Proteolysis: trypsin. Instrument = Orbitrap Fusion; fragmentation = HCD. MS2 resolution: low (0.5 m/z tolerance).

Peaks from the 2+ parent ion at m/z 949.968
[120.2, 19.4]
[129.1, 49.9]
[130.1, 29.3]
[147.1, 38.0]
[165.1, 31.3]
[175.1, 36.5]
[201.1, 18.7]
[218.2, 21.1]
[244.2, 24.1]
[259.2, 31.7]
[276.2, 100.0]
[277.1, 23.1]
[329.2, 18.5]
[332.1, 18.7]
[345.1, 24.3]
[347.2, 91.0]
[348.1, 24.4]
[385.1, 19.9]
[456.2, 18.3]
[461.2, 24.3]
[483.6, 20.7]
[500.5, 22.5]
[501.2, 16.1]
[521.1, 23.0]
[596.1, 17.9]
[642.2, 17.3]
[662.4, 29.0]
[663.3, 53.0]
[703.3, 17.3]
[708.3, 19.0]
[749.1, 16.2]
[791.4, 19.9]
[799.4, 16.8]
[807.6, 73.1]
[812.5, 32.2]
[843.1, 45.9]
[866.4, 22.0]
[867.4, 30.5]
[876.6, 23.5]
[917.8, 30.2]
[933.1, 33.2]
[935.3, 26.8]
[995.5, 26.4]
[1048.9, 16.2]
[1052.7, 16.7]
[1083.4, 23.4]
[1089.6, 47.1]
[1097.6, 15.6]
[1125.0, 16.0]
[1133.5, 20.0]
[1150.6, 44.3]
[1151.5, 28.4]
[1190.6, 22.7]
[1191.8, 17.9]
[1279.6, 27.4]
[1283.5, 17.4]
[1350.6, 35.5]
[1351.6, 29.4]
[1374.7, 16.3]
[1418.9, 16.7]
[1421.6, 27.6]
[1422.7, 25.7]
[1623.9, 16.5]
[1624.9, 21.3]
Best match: FQAMAAEGVKYLEENAK - secure
PTMs: none; Formula: C84H131N21O27S; Theoretical neutral mass: 1897.9244 Da; Share of listed intensity explained: 41%; Precursor neutral mass: 1897.921 Da; Residues the ladder does not order: M4-A5, G8-K10, L12-E14
Assignments: 129.1 is y1-H2O, 147.1 is y1, 201.1 is y2-NH3, 218.2 is y2, 259.2 is b2-NH3, 276.2 is b2, 329.2 is b3-H2O, 332.1 is y3, 347.2 is b3, 461.2 is y4 or b4-NH3, 703.3 is y6, 812.5 is y15++, 866.4 is y7, 876.6 is y16++, 1133.5 is y10-NH3, 1150.6 is y10, 1151.5 is y10 iso1, 1279.6 is y11, 1350.6 is y12, 1351.6 is y12 iso1, 1421.6 is y13 or b13-NH3, 1623.9 is y15